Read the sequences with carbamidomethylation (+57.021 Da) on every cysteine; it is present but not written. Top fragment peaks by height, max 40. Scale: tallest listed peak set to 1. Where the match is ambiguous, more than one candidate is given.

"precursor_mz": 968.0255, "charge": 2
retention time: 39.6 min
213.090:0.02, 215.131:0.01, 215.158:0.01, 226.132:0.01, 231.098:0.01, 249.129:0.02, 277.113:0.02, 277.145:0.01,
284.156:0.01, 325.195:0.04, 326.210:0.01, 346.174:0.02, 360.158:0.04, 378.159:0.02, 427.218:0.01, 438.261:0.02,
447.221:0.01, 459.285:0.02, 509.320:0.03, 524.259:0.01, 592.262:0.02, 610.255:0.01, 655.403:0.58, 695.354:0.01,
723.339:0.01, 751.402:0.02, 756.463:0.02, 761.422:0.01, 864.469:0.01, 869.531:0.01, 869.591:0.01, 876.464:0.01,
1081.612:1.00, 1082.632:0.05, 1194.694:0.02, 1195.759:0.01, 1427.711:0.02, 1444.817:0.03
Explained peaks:
ion	m/z
y4+	459.285
y6+	655.403
y8+	869.531
y10+	1081.612
y11+	1194.694
b2+	277.113
b3+	378.159
TL internal	215.131
ET internal	231.098
YL internal	277.145
PDLT internal	427.218
PVQL internal	438.261
PDLTP internal	524.259
y10+ iso1	1082.632
Peptide call: FETLSYLPDLTPVQLAK, 0.99
Mods: none; Elemental formula: C91H143N19O27; Monoisotopic mass: 1934.0401 Da; Precursor mass error: -1.9 ppm; Bond coverage: 7 of 16; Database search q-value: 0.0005; Neutral mass: 1934.036 Da; Residues the ladder does not order: F1-E2, L4-Y6, P8-D9, L10-T11, P12-V13, Q14-K17

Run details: The biological material was derived from Corchorus olitorius. The sample: strain: O-4; material: seedling. Digestion enzyme: trypsin. Instrument = TripleTOF 6600.